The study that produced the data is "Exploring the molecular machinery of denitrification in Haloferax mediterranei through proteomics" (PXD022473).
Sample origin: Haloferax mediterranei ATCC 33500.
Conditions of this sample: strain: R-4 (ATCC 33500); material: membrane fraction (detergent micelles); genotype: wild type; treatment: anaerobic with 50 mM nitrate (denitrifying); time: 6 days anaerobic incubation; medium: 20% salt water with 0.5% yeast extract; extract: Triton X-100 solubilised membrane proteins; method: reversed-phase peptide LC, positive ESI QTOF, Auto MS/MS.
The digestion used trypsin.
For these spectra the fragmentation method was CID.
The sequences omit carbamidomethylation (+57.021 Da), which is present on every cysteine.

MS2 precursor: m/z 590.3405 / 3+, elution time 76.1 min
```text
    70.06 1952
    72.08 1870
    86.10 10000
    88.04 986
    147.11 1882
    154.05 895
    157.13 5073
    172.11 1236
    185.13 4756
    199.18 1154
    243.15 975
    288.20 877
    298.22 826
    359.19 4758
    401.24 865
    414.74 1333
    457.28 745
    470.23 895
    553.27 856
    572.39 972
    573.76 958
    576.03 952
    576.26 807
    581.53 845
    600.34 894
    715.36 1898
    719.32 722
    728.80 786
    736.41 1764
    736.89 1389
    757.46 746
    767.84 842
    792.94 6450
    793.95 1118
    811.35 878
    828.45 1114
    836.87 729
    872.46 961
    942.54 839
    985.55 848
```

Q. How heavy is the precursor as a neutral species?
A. 1768.000 Da, the result of (m/z minus 1.00728) times 3.

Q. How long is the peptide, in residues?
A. 15 residues long.

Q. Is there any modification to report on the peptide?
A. Nope.

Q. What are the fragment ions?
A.
ion	m/z
immonium L/I	86.10
y13++	792.94
a2	157.13
y3	359.19
b2	185.13
immonium P	70.06
y6	715.36
y12++	736.41
b7++	414.74
y7	828.45
immonium D	88.04
y4-NH3	470.23
y5	600.34

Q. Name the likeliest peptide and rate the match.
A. ALINRPYILDLQPDK
Estimated confidence: almost certain

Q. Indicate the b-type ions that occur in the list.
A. b2 and b7.

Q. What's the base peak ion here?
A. The signal at m/z 86.10 corresponds to immonium L/I, namely the immonium ion of leucine or isoleucine.

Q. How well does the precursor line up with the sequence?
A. m/z calculated: 590.3367. Resulting error: +6.4 ppm.